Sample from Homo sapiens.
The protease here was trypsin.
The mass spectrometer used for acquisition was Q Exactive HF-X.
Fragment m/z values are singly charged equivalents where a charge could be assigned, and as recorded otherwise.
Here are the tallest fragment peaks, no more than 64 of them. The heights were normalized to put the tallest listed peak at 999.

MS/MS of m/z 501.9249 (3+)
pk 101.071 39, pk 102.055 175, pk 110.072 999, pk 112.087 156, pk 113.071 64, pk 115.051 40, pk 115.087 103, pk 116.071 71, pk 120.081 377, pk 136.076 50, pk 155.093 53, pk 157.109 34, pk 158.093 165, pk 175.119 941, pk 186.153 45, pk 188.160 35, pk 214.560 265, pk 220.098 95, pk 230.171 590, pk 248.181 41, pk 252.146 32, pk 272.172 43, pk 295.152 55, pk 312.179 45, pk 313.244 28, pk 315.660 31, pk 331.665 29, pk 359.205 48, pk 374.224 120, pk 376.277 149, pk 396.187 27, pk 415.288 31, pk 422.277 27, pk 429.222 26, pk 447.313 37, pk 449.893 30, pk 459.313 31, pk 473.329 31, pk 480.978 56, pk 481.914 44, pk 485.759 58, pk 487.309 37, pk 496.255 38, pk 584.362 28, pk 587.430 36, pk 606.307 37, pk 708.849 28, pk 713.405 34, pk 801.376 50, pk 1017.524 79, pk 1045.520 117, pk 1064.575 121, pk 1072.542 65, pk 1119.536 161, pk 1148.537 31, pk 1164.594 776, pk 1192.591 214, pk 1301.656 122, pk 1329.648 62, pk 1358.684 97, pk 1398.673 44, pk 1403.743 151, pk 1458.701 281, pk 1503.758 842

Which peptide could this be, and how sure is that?
[TMT6plex]-SGPLEESERDR, probability 99%

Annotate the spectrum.
y1+ (175.12), y5++ (331.67), y6++ (396.19), b2+ (374.22), b4+ (584.36), b5+ (713.41), b10+ (1329.65), y1-H2O+ (157.11), y1-NH3+ (158.09), y3-NH3+ (429.22), a10+ (1301.66), parent-NH3+++ (496.26), parent+ (1503.76), imm(E) (102.06), imm(R-NH3) (112.09), cleaved tag (230.17)

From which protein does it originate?
Coiled-coil domain-containing protein 9 (CCDC9, Q9Y3X0), residues 202 to 212.

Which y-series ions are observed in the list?
y1, y5 and y6.

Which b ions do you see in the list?
b2, b4, b5 and b10.

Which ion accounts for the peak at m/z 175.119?
Identity of m/z 175.119: y1+ - the last residue (R), charge 1+.